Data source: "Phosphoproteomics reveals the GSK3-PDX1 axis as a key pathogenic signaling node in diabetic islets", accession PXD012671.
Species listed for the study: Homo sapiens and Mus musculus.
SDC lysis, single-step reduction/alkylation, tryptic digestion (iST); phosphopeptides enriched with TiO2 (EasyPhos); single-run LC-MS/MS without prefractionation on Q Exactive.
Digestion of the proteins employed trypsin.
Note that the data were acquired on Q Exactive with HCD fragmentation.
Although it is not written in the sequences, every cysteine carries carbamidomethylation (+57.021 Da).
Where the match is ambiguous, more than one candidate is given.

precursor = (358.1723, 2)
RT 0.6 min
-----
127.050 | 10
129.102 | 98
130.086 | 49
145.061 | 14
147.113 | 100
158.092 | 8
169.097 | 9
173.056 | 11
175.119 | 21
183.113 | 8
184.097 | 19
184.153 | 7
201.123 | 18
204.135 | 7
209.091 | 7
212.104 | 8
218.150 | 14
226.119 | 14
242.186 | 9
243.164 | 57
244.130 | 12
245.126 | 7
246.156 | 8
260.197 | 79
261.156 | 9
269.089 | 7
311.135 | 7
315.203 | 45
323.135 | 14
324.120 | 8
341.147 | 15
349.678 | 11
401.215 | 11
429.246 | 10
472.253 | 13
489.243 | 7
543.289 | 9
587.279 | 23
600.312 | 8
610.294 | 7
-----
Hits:
* DGNNPAK [99%]
PTMs: none
Elemental formula: C28H46N10O12
Monoisotopic mass: 714.3297 Da
Share of listed intensity explained: 48%
Bond coverage: 6 of 6
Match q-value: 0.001
Taxon: Homo sapiens
Neutral mass: 714.330 Da
Annotated peaks: 129.102 y1-H2O, 130.086 y1-NH3, 145.061 a2, 147.113 y1, 173.056 b2, 201.123 y2-NH3, 218.150 y2, 269.089 b3-H2O, 315.203 y3, 429.246 y4, 543.289 y5, 600.312 y6